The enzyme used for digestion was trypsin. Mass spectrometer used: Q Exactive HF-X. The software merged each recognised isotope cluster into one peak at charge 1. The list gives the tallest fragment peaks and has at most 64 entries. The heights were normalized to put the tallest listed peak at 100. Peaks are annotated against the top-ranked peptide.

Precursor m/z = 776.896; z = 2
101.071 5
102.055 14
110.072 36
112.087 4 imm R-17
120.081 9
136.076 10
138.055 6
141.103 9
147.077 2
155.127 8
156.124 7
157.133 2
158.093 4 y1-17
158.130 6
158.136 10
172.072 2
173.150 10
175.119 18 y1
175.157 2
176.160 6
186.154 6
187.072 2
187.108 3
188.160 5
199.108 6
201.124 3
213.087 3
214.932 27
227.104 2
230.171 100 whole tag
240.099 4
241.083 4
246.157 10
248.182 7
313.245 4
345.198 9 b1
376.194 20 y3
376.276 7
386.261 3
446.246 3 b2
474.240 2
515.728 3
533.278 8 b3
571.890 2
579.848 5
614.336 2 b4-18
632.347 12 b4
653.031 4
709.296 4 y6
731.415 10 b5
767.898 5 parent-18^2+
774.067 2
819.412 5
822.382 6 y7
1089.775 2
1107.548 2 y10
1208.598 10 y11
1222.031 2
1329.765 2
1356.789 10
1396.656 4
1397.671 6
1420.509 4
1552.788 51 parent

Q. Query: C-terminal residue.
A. Residue: arginine (R).

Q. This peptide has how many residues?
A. Its length is 12 residues.

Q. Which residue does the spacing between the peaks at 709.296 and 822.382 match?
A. Here the gap is 113.086, a match for leucine or isoleucine (L/I) with its residue mass of 113.084.

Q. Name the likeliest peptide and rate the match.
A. [TMT6plex]-DTSVVLSMDNSR (very strong)